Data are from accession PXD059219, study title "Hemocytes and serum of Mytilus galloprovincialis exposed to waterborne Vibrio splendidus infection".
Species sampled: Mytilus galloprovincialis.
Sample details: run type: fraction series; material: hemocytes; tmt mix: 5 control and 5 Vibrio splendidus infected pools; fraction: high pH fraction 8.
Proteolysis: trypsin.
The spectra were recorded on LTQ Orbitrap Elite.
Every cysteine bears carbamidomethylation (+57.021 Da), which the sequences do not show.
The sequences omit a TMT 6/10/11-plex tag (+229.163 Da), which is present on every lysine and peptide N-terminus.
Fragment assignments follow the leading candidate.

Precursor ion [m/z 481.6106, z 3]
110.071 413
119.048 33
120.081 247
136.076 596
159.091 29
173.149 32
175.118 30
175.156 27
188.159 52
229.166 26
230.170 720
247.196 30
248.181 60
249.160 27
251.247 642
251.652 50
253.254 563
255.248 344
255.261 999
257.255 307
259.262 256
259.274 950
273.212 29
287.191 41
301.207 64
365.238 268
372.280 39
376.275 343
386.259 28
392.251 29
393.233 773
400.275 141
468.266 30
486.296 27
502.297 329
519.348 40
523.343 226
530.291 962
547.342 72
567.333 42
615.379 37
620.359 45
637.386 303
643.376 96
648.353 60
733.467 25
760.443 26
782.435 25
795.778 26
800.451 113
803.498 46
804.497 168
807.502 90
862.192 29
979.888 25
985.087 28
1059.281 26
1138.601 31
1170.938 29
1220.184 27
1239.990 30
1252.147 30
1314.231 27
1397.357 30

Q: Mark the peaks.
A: 376.275 = y1; 523.343 = y2; 637.386 = y3; 800.451 = y4; 393.233 = b1; 530.291 = b2; 643.376 = b3; 620.359 = y3-NH3; 782.435 = y4-H2O; 365.238 = a1; 502.297 = a2; 615.379 = a3; 110.071 = Imm-H; 120.081 = Imm-F; 136.076 = Imm-Y; 230.170 = cleaved tag

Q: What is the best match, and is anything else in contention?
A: YHLYNFK
Conf.: almost certain, 99%

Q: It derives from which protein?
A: Twinfilin (MGAL_10B039668, A0A8B6C4B5), residues 65 to 71.

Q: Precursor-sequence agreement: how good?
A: With a calculated m/z of 481.6114, the error comes to -1.7 ppm.

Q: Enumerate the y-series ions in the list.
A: y1, y2, y3 and y4.